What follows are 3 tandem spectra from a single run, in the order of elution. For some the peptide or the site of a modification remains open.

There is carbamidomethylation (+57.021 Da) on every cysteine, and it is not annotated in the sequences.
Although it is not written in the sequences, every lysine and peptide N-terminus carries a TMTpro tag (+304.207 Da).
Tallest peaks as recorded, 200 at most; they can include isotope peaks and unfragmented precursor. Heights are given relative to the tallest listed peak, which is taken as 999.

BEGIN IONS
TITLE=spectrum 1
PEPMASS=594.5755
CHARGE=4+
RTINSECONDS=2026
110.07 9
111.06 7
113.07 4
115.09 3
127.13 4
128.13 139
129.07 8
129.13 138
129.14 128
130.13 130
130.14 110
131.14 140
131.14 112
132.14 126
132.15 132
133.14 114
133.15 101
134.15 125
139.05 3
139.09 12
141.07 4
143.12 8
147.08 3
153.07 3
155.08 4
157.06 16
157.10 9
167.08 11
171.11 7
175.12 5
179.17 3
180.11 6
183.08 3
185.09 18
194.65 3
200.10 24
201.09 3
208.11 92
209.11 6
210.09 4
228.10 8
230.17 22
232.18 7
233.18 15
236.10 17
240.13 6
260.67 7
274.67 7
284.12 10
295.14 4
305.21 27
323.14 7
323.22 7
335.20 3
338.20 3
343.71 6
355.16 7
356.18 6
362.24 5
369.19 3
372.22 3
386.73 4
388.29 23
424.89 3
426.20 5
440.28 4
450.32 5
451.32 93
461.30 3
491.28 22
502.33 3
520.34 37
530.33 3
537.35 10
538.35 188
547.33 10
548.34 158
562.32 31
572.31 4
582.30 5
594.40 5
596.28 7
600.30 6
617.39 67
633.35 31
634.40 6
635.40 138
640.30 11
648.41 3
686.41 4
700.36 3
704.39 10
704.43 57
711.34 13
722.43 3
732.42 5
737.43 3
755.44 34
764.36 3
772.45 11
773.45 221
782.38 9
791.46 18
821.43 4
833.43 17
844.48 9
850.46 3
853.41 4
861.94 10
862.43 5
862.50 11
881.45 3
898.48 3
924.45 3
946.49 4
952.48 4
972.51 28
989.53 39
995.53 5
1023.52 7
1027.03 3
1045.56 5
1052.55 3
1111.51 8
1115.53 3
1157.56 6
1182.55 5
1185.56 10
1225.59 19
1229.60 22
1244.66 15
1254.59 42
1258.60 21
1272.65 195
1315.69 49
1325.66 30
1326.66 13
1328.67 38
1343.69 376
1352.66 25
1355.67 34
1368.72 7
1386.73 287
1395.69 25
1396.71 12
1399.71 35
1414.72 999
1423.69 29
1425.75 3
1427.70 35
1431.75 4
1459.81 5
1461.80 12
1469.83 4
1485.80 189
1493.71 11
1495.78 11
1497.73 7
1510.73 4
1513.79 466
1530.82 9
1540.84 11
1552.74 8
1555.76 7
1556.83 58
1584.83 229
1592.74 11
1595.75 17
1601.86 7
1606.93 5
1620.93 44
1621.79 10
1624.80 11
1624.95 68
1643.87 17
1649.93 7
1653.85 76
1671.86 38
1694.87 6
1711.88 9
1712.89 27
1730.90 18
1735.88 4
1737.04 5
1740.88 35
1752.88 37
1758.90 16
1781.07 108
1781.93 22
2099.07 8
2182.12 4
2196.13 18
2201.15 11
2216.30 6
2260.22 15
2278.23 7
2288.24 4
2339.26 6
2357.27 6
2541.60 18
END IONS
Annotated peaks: 451.32 y1+ +K; 538.35 y2+ +S; 635.40 y3+ +P; 704.43 y4+ +S(-h2o); 791.46 y5+ +S; 862.50 y6+ +A; 362.24 b1+ +G; 491.28 b2+ +E; 562.32 b3+ +A; 633.35 b4+ +A; 704.39 b5+ +A; 833.43 b6+ +E; 989.53 b7+ +R; 572.31 b9++ +PG; 1272.65 b10+ +E; 1343.69 b11+ +A; 1414.72 b12+ +A; 1513.79 b13+ +V; 1584.83 b14+ +A; 1671.86 b15+ +S; 1740.88 b16+ +S(-h2o); 520.34 y2-H2O+; 260.67 y2-H2O++; 617.39 y3-H2O+; 686.41 y4-H2O+; 343.71 y4-H2O++; 773.45 y5-H2O+; 844.48 y6-H2O+; 898.48 y16-H2O++; 972.51 b7-NH3+; 1495.78 b13-H2O+; 1653.85 b15-H2O+; 861.94 b16-H2O++; 1244.66 a10+; 1315.69 a11+; 1386.73 a12+; 1485.80 a13+; 1556.83 a14+; 1643.87 a15+; 1712.89 a16+; 129.07 SS(-h2o)-CO internal; 139.05 SS(-h2o)-H2O internal; 139.09 S(-h2o)P-CO internal; 143.12 AV-CO internal; 155.08 PG internal; 157.06 SS(-h2o) internal; 157.10 PS-CO internal; 167.08 S(-h2o)P internal; 171.11 AV internal; 183.08 EA-H2O internal; 185.09 PS internal; 201.09 EA internal; 210.09 ASS(-h2o)-H2O internal; 228.10 ASS(-h2o) internal; 284.12 PGE internal; 355.16 PGEA internal; 426.20 PGEAA internal; 305.21 intact tag; 127.13 reporter ion; 128.13 reporter ion; 129.13 reporter ion; 129.14 reporter ion; 130.13 reporter ion; 130.14 reporter ion; 131.14 reporter ion; 131.14 reporter ion; 132.14 reporter ion; 132.15 reporter ion; 133.14 reporter ion; 133.15 reporter ion; 134.15 reporter ion
Top hit: GEAAAERPGEAAVASS(-h2o)PSK 0.80 or GEAAAERPGEAAVAS(-h2o)SPSK 0.05
The doubt is over which residue is modified.

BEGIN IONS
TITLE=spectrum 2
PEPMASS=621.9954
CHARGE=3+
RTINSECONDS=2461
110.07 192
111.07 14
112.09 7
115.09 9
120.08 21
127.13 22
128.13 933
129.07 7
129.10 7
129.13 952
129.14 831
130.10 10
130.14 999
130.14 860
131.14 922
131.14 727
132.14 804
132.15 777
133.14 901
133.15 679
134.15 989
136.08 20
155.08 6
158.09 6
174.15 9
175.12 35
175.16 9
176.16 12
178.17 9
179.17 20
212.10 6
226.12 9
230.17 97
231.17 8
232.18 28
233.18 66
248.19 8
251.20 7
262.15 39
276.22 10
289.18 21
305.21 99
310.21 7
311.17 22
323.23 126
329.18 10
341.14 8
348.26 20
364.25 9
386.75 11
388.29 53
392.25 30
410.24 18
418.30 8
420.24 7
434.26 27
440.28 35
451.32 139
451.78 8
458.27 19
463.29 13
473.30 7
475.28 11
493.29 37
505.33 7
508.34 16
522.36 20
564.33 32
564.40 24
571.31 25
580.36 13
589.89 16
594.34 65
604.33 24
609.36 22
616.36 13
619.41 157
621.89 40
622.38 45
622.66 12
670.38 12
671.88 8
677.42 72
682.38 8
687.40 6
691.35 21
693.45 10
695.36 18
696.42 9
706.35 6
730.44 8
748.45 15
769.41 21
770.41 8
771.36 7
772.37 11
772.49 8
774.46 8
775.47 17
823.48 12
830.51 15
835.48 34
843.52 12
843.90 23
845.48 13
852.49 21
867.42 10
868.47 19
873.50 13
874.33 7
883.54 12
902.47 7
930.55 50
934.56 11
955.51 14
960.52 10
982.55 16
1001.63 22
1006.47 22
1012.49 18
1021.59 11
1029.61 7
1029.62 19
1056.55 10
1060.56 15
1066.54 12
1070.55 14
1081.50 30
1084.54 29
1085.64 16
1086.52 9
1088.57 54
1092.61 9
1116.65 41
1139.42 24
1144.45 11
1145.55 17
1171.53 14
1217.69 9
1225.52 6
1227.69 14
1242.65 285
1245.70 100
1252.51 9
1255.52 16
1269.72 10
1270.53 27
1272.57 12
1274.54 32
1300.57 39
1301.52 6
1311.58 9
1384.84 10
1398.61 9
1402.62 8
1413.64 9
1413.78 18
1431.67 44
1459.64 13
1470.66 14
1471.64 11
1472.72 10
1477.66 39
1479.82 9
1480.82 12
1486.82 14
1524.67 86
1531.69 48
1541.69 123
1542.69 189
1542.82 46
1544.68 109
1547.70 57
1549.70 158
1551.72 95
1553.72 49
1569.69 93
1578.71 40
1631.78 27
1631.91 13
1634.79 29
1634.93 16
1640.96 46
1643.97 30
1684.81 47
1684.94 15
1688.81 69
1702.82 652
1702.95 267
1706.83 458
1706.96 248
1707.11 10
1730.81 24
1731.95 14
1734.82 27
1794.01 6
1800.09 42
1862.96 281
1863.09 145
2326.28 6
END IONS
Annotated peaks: 451.32 y1+ +K; 564.40 y2+ +L; 693.45 y3+ +E; 830.51 y4+ +H; 1242.65 y7+ +FNE(na); 1472.72 y9+ +TE; 392.25 b1+ +S; 493.29 b2+ +T; 769.41 b4+ +EF; 1171.53 b7+ +NE(na)H; 1300.57 b8+ +E; 475.28 b2-H2O+; 604.33 b3-H2O+; 364.25 a1+; 594.34 a3+; 1272.57 a8+; 110.07 immonium H; 120.08 immonium F; 305.21 intact tag; 127.13 reporter ion; 128.13 reporter ion; 129.13 reporter ion; 129.14 reporter ion; 130.14 reporter ion; 130.14 reporter ion; 131.14 reporter ion; 131.14 reporter ion; 132.14 reporter ion; 132.15 reporter ion; 133.14 reporter ion; 133.15 reporter ion; 134.15 reporter ion; 111.07 immonium H M+1; 770.41 b4+ M+1
Top hit: STEFNEHELK + a sodium ion in place of a proton (+21.982 Da) (site open) 0.40

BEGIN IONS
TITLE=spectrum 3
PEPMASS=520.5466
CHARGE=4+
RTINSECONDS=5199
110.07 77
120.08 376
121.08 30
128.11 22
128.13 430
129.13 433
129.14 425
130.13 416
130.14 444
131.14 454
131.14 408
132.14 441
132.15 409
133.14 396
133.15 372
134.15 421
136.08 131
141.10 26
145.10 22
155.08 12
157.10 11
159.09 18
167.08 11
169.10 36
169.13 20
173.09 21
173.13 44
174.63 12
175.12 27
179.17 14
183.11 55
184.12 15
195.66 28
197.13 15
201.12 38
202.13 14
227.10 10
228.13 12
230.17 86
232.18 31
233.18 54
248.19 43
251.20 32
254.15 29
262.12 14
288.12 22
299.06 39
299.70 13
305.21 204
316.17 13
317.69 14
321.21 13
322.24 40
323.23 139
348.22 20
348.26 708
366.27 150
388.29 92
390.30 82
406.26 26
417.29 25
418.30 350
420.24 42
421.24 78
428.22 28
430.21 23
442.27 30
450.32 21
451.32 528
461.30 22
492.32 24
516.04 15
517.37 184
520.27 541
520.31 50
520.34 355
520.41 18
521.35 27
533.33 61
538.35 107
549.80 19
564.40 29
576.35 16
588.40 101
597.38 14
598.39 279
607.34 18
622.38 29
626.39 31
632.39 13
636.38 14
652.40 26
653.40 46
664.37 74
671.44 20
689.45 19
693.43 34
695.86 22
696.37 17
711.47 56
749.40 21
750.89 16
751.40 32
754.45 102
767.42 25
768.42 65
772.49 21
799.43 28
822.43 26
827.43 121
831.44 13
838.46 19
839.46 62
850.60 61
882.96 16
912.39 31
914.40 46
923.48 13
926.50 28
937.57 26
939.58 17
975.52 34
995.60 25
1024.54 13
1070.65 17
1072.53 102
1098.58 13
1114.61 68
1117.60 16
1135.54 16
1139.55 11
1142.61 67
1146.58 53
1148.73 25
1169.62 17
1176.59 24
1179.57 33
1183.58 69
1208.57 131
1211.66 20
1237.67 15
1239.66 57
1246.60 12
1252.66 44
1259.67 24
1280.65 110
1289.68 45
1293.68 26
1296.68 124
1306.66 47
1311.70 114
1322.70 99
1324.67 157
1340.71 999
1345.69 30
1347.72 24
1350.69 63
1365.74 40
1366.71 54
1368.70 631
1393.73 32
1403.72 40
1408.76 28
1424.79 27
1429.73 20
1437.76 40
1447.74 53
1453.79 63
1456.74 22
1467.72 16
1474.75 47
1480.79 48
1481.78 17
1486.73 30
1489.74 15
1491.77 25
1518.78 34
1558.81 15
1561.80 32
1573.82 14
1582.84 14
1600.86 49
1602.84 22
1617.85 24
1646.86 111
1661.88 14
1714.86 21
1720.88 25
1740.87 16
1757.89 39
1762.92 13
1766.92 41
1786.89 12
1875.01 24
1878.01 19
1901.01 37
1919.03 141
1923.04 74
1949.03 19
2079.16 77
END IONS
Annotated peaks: nothing assigned
Top hit: no reliable match

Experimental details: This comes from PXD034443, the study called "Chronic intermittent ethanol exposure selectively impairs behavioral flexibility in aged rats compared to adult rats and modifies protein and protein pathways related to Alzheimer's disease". The sample under study is from Rattus norvegicus. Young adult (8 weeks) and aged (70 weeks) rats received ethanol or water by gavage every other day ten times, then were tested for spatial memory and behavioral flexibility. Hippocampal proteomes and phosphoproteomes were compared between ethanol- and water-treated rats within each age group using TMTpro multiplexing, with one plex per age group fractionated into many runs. Recorded for this sample: material: hippocampus; time: aged (70 weeks old at start); tmt mix: ethanol gavage and water gavage rats; fraction: 16. The protease used was trypsin. Acquired on Q Exactive HF.